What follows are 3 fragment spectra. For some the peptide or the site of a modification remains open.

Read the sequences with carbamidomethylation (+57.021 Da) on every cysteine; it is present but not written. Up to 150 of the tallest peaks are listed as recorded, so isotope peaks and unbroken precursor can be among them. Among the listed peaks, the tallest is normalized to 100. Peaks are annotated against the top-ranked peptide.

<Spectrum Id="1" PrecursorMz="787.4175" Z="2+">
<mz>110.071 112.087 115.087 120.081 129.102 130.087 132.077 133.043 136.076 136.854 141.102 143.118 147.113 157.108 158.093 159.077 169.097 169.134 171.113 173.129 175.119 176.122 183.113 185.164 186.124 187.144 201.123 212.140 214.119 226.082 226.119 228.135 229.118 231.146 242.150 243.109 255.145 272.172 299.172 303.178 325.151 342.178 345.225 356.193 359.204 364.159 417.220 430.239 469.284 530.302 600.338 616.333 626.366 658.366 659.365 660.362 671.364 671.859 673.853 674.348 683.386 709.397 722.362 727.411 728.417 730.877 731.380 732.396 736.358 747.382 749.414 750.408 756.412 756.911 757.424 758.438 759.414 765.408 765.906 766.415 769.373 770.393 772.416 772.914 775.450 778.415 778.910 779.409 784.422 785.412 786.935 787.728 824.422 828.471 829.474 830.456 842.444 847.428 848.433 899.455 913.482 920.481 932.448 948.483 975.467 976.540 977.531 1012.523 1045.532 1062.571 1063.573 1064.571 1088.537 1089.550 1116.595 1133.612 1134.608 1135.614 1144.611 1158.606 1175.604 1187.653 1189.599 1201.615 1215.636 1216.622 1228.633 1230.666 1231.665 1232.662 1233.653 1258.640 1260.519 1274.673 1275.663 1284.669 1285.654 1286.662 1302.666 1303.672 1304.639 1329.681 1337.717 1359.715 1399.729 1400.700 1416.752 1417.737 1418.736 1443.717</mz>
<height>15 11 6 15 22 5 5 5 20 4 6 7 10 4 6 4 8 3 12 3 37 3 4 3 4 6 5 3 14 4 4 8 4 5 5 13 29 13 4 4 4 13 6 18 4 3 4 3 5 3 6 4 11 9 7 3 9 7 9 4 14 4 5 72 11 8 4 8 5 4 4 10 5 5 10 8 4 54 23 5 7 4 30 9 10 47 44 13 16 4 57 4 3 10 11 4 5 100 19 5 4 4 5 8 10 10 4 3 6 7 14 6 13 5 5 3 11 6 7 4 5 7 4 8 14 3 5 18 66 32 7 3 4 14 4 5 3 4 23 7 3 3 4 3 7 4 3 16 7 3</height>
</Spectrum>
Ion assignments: nothing assigned
Likeliest peptide: not identified

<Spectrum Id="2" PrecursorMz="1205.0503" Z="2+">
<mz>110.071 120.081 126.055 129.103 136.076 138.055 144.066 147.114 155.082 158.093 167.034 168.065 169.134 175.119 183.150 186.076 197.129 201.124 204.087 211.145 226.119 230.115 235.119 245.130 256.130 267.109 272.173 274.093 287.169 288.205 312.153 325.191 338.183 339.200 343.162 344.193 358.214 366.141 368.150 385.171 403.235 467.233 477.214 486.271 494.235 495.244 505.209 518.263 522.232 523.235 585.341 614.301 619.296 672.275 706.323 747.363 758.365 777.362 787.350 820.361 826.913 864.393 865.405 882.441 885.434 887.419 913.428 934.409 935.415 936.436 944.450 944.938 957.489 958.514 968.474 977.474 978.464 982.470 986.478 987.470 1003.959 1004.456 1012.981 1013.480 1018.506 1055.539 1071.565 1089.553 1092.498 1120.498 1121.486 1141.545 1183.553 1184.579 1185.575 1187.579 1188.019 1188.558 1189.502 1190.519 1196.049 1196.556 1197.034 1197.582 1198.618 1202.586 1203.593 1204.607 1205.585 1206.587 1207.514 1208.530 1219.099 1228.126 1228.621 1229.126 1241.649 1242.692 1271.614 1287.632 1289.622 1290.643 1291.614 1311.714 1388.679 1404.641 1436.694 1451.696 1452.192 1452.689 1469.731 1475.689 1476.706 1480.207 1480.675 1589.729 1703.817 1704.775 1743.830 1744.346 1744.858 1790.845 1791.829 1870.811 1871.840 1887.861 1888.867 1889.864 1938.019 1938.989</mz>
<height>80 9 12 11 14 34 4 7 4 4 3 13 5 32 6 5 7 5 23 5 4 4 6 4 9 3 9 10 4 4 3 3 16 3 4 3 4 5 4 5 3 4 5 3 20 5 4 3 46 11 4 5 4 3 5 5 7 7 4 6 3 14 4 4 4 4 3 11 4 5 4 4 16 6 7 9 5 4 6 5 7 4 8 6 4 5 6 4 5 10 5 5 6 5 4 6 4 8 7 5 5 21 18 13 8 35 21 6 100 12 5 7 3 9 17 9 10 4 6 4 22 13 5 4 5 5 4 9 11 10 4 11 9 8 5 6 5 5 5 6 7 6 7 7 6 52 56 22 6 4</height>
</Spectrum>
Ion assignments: 175.119 y1 +R, 338.183 y2 +Y, 467.233 y3 +E, 614.301 y4 +F, 777.362 y5 +Y, 864.393 y6 +S, 977.474 y7 +L, 1202.586 y9 +PQ, 1289.622 y10 +S, 1475.689 y11 +W, 1589.729 y12 +N, 1703.817 y13 +N, 1790.845 y14 +S, 1887.861 y15 +P, 944.450 y15++, 1012.981 y16++ +H, 256.130 b2 +[Formyl]-LN, 385.171 b3 +E, 522.232 b4 +H, 619.296 b5 +P, 706.323 b6 +S, 820.361 b7 +N, 934.409 b8 +N, 1120.498 b9 +W, 1207.514 b10 +S, 158.093 y1-NH3, 1184.579 y9-H2O, 1271.614 y10-H2O, 1870.811 y15-NH3, 1003.959 y16-H2O++, 368.150 b3-NH3, 505.209 b4-NH3, 1189.502 b10-H2O, 494.235 a4, 1196.049 p-H2O++, 1196.556 p-NH3++, 201.124 int LS, 226.119 int PQ, 235.119 int HP, 267.109 int EH, 110.071 imm H, 120.081 imm F, 136.076 imm Y, 523.235 b4 isotope, 935.415 b8 isotope, 1004.456 y16-H2O++ isotope, 1013.480 y16++ isotope, 1185.575 y9-H2O isotope, 1203.593 y9 isotope, 1888.867 y15 isotope, 1889.864 y15 2nd isotope
Likeliest peptide: [Formyl]-LNEHPSNNWSPQLSYFEYR (0.85)

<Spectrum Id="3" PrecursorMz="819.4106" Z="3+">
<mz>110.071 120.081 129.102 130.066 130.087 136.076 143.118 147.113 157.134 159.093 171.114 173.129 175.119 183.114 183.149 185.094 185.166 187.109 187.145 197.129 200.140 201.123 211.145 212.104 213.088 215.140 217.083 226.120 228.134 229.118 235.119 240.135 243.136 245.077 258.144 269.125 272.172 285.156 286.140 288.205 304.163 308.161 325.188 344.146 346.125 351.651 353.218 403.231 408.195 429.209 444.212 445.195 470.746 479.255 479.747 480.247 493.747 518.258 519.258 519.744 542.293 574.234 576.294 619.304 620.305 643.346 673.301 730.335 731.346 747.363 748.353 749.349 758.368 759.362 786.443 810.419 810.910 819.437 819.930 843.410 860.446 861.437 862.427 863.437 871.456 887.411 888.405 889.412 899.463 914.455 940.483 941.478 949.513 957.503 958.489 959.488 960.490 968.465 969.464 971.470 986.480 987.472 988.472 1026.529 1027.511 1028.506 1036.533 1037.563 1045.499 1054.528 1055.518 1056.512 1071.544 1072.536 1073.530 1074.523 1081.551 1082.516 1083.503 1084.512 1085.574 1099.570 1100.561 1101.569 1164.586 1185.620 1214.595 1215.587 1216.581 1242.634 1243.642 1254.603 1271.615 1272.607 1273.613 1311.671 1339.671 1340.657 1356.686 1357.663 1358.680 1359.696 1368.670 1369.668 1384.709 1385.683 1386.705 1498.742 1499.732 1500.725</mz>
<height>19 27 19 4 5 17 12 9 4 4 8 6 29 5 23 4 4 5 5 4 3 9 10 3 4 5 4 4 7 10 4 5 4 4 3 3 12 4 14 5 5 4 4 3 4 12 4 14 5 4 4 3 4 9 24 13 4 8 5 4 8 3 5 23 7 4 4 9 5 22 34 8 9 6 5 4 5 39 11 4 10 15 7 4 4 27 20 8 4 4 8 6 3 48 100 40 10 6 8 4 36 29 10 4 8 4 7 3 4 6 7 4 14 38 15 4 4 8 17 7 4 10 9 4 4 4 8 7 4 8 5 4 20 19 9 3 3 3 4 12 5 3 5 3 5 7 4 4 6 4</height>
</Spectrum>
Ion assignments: 175.119 y1 +R, 304.163 y2 +E, 403.231 y3 +V, 518.258 y4 +D, 619.304 y5 +T, 748.353 y6 +Q[Deamidated], 861.437 y7 +I, 958.489 y8 +P, 479.747 y8++, 1072.536 y9 +N, 1185.620 y10 +L, 1242.634 y11 +G, 1357.663 y12 +D, 1164.586 y21++, 200.140 b2 +KA, 429.209 b4 +ND, 542.293 b5 +I, 643.346 b6 +T, 758.368 b7 +D, 887.411 b8 +E, 444.212 b8++, 986.480 b9 +V, 493.747 b9++, 1099.570 b10 +L, 1214.595 b11 +D, 1271.615 b12 +G, 1384.709 b13 +L, 1498.742 b14 +N, 1027.511 b19++, 730.335 y6-H2O, 843.410 y7-H2O, 940.483 y8-H2O, 470.746 y8-H2O++, 1054.528 y9-H2O, 1055.518 y9-NH3, 1339.671 y12-H2O, 1340.657 y12-NH3, 183.114 b2-NH3, 968.465 b9-H2O, 969.464 b9-NH3, 1081.551 b10-H2O, 1254.603 b12-NH3, 143.118 int GL-CO, 171.114 int GL, 183.149 int PI-CO, 187.145 int IT-CO, 197.129 int IT-H2O, 201.123 int DI-CO, 211.145 int PI, 212.104 int NP, 215.140 int IT, 217.083 int TD, 228.134 int LN, 229.118 int DI, 243.136 int IQ[Deamidated], 245.077 int DE, 285.156 int GLN, 286.140 int LDG, 325.188 int LNP, 344.146 int DEV, 346.125 int TDE, 445.195 int DITD, 480.247 y8++ isotope, 519.258 y4 isotope, 620.305 y5 isotope, 941.478 y8-H2O isotope, 959.488 y8 isotope, 960.490 y8 2nd isotope, 1073.530 y9 isotope, 1243.642 y11 isotope
Likeliest peptide: KANDITDEVLDGLNPIQ[Deamidated]TDVER (0.50); KANDITDEVLDGLN[Deamidated]PIQTDVER (0.45)
The doubt is over which residue is modified.

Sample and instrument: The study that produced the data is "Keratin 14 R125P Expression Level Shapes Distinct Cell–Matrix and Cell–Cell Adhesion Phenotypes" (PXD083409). The sample material stems from Homo sapiens. Conditions of this sample: material: integrin adhesion complexes from keratinocytes; time: 72 h culture; extract: DTBP-crosslinked integrin adhesion complex isolation, in-gel trypsin digestion. Proteins were subjected to digestion with trypsin. Recorded on Q Exactive HF.